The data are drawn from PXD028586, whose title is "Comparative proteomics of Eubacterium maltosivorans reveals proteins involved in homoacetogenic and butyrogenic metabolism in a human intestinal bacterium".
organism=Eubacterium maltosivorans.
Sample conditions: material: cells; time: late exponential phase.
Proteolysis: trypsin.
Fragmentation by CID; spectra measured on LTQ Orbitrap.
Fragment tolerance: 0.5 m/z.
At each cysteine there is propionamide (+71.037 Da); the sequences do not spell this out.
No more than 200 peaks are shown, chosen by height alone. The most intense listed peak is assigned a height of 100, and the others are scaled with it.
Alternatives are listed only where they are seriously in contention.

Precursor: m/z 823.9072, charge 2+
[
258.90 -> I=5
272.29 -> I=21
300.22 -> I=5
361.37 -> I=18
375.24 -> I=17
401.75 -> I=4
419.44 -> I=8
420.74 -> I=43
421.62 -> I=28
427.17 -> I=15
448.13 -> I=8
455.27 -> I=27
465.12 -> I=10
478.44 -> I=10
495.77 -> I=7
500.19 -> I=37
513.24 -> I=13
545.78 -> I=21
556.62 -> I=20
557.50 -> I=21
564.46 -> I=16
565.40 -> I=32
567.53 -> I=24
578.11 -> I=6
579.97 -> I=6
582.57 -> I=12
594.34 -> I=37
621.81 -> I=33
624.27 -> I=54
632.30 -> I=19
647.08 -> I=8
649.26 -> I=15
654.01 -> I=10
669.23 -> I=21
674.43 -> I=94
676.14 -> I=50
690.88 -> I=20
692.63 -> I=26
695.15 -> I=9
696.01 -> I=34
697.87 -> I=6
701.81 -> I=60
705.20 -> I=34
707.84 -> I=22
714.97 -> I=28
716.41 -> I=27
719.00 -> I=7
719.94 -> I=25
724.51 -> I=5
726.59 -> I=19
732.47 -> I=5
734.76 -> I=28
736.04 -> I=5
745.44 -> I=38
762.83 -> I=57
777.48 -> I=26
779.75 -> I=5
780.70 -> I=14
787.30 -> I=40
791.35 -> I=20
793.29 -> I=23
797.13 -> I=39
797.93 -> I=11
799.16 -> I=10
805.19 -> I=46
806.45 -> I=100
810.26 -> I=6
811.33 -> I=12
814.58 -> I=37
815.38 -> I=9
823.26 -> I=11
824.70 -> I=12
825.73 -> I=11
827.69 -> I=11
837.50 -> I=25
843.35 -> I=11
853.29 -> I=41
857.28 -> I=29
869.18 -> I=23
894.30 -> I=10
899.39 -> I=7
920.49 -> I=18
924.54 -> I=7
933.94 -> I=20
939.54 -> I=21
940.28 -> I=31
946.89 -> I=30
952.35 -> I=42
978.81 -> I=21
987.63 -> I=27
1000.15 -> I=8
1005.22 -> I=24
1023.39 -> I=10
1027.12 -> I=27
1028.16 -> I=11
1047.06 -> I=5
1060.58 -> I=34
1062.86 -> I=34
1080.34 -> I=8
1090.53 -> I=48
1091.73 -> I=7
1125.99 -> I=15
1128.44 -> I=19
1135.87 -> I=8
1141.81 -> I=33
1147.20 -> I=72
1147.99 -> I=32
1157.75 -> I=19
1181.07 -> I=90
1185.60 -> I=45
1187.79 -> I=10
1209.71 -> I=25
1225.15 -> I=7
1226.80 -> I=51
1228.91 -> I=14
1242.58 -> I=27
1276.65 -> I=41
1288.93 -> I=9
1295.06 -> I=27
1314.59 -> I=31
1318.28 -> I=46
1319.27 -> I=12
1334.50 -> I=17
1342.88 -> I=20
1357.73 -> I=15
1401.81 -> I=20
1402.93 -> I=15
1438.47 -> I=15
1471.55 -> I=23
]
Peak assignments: b3 (300.22); b5 (500.19); y11 2+ (545.78); y6 (624.27); y14 2+ (674.43); y7 (695.15); prec-H2O 2+ (814.58); b9 (853.29); a10 (924.54); b10 (952.35); b11 (1023.39); b12 (1080.34); y11 (1090.53); y13 (1276.65); b14 (1314.59); b15 (1401.81); b15 13C (1402.93)
First choice: EAVAEGPQAVAGFSSAR, probability 99%
Modified residues: none | Formula: C70H111N21O25 | Mass error: -3.7 ppm | Intensity explained: 17% | Species: Eubacterium maltosivorans | Residues the ladder does not order: E1-V3, P7-A9, F13-S14, A16-R17